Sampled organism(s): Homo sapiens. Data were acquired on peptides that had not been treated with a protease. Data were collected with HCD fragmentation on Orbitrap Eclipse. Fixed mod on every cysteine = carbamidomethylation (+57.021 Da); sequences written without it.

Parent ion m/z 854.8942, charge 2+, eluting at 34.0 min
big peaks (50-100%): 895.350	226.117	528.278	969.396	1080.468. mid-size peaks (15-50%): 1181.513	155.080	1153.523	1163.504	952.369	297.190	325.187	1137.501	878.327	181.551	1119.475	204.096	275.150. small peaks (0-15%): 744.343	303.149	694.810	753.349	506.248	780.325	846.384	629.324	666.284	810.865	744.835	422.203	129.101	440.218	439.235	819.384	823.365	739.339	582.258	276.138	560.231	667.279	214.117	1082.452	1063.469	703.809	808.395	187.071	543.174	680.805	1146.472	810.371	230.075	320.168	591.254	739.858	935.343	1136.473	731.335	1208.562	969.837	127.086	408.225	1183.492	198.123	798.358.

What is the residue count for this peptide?
Residues: 15.

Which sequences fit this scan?
RYWCNDGKTPGAVNA
ID confidence: 0.99
Competing matches: -

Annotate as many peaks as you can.
b6	895.350
int. PGA	226.117
y6	528.278
b8	1080.468
b9	1181.513
int. PG	155.080
a9	1153.523
b9-H2O	1163.504
b7	952.369
int. PGAV	325.187
b6-NH3	878.327
y2	204.096
b13-H2O(2+)	744.343
b2-NH3	303.149
b12-H2O(2+)	694.810
b13(2+)	753.349
b3	506.248
b5	780.325
precursor-NH3(2+)	846.384
y7	629.324
b4	666.284
b13-NH3(2+)	744.835
b9-H2O(2+)	582.258
int. VN	214.117
b12(2+)	703.809
y2-NH3	187.071
b14(2+)	810.371
int. ND	230.075
b2	320.168
b9(2+)	591.254
b7-NH3	935.343
int. PG-CO	127.086

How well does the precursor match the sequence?
The error is -2.9 ppm relative to the theoretical m/z of 854.8966.

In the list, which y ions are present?
y2, y6 and y7.

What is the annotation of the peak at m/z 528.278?
m/z 528.278, ion y6, the last 6 residues (PGAVNA), charge 1+.

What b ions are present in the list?
b2, b3, b4, b5, b6, b7, b8, b9, b12, b13 and b14.